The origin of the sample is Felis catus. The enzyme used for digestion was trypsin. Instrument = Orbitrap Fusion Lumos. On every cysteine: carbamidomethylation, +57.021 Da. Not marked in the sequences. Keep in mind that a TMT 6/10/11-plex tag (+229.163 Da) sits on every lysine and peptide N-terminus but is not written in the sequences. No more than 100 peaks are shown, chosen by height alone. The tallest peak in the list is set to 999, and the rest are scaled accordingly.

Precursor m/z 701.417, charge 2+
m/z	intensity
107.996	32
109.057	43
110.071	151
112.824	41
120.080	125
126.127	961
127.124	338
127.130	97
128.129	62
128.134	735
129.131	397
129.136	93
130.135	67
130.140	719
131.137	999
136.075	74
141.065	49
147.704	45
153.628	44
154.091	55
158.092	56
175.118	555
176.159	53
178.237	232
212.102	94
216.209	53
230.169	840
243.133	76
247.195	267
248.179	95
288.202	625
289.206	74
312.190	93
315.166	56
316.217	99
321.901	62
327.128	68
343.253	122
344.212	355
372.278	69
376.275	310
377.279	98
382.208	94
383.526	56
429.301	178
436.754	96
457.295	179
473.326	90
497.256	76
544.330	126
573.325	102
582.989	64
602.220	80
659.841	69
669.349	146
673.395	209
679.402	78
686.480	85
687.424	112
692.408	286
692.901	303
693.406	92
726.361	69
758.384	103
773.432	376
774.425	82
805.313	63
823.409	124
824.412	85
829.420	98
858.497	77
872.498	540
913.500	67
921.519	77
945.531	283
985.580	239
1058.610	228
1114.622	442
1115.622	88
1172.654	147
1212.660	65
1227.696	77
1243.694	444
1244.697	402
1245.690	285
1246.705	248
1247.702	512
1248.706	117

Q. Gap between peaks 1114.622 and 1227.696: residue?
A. Here the gap is 113.074, a match for leucine or isoleucine (L/I) with its residue mass of 113.084.

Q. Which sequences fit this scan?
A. NLSGTAVLELR, confident

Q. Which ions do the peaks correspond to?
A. [(126.127, "reporter"), (127.124, "reporter"), (127.130, "reporter"), (128.129, "reporter"), (128.134, "reporter"), (129.131, "reporter"), (129.136, "reporter"), (130.135, "reporter"), (130.140, "reporter"), (131.137, "reporter"), (158.092, "y1-NH3"), (175.118, "y1"), (230.169, "whole tag"), (243.133, "int(LE)"), (288.202, "y2"), (289.206, "y2 13C"), (316.217, "a1"), (344.212, "b1"), (429.301, "a2"), (457.295, "b2"), (544.330, "b3"), (692.408, "parent-H2O++"), (692.901, "parent-NH3++"), (693.406, "parent-NH3++ 13C"), (773.432, "b6"), (858.497, "y8"), (872.498, "b7"), (945.531, "y9"), (985.580, "b8"), (1058.610, "y10"), (1114.622, "b9"), (1115.622, "b9 13C"), (1227.696, "b10")]

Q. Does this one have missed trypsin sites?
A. None present.

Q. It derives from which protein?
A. Peptidase M1 leukotriene A4 hydrolase/aminopeptidase C-terminal domain-containing protein (RNPEP, A0ABI7YND1), residues 58 to 68.

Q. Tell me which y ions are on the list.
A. y1, y2, y8, y9 and y10.